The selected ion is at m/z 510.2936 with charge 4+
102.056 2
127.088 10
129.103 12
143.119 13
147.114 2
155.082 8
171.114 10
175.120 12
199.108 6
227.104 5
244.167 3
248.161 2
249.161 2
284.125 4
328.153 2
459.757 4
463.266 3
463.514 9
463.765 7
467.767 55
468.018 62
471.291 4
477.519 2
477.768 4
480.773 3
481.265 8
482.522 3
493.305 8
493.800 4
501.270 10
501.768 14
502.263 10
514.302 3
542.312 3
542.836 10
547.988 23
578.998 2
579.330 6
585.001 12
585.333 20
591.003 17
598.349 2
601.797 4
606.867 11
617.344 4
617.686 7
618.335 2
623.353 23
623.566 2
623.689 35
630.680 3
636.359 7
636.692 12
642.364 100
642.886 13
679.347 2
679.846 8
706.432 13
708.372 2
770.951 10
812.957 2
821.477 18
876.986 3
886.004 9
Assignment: IGPETEKAQVGRVQELKR
ID confidence: 99%
Modified residues: none
Elemental formula: C87H152N28O28
Calculated monoisotopic mass: 2037.1331 Da
Explained intensity: 70%
Species: Acididesulfobacillus acetoxydans
Precursor neutral mass: 2037.145 Da
Peak labels: [(102.056, "imm E"), (127.088, "internal GP-CO"), (143.119, "a2+"), (155.082, "internal GP"), (171.114, "b2+"), (175.120, "y1+"), (199.108, "internal PE-CO"), (227.104, "internal PE"), (284.125, "internal GPE"), (328.153, "internal PET"), (467.767, "y16++++"), (468.018, "y16++++ iso1"), (471.291, "y12+++"), (493.305, "y8++"), (514.302, "y13+++"), (542.836, "y9++"), (547.988, "y14+++"), (591.003, "y15+++"), (598.349, "y10-NH3++"), (606.867, "y10++"), (623.353, "y16+++"), (623.689, "y16+++ iso1"), (642.364, "y17+++"), (706.432, "y12++"), (770.951, "y13++"), (812.957, "y14-NH3++"), (821.477, "y14++"), (876.986, "y15-H2O++"), (886.004, "y15++")]

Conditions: The material is from Acididesulfobacillus acetoxydans. Sample details: strain: DSM 29876; material: cells; medium: anoxic basal medium with glycerol and yeast extract; time: mid-exponential phase; treatment: sulfate as electron acceptor (20 mM sulfate). Peptides were produced with trypsin as the protease. Instrument = Orbitrap Exploris 480; fragmentation = HCD.